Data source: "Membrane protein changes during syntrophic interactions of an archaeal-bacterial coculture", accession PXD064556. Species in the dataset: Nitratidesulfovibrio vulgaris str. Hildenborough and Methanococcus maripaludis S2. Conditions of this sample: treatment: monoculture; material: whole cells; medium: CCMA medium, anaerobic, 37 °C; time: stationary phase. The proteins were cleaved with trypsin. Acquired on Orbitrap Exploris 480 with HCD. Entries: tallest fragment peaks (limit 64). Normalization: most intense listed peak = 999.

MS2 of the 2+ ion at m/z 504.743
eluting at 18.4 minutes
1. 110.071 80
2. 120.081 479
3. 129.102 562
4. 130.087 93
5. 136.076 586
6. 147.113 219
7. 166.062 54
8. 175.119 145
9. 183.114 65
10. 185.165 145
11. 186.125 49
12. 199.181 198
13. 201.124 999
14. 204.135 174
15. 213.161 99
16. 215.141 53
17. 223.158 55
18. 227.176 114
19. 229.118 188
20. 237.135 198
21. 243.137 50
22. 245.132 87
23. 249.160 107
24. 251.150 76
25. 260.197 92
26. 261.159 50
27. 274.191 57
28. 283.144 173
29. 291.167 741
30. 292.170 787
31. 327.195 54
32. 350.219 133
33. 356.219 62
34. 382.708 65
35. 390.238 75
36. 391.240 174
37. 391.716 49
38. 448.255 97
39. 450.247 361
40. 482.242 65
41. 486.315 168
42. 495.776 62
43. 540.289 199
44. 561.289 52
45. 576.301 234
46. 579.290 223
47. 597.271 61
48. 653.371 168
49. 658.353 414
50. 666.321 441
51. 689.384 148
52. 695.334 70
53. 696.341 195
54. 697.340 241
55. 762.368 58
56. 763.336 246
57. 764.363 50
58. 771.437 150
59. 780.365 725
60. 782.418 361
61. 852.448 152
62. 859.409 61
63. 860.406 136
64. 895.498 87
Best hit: DLNSEGFAR (0.99)
Modifications: none; Molecular formula: C42H65N13O16; Intensity explained: 28%; Cleavages seen: 5 of 8; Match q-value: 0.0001; Order not shown by the fragments: D1-L2, G6-A8
Explained peaks:
120.081 immonium F
175.119 y1
201.124 a2
229.118 b2
450.247 y4
579.290 y5
666.321 y6
780.365 y7
Another precursor seems to contribute: LLELHEVR/2 at m/z 504.80, with b2 227.176, b3 356.219, y4 540.289, y5 653.371, y6 782.418, y7 895.498